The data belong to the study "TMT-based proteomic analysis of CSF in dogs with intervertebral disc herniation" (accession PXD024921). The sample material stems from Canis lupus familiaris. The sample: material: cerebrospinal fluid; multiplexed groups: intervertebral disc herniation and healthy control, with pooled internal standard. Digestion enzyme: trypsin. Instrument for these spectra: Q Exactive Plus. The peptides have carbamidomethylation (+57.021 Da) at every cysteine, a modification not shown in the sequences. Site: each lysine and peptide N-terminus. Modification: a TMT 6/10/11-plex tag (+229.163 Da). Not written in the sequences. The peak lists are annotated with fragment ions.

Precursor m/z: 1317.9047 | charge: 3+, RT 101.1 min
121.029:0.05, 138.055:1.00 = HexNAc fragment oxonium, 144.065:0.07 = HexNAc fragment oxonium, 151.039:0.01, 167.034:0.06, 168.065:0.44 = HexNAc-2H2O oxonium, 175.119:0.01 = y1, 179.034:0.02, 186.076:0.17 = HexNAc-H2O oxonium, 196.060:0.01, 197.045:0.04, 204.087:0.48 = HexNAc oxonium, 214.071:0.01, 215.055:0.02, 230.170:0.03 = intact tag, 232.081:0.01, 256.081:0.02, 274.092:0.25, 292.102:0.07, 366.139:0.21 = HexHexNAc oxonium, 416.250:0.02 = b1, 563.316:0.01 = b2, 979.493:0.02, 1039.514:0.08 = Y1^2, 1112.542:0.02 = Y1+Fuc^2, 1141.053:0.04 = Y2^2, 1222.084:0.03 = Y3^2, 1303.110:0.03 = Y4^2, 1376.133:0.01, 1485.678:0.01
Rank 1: WFTSGLASNSSWFR, glycosylated (about 2077 Da of glycan, composition uncertain) [90%]
Measured neutral mass: 3950.692 Da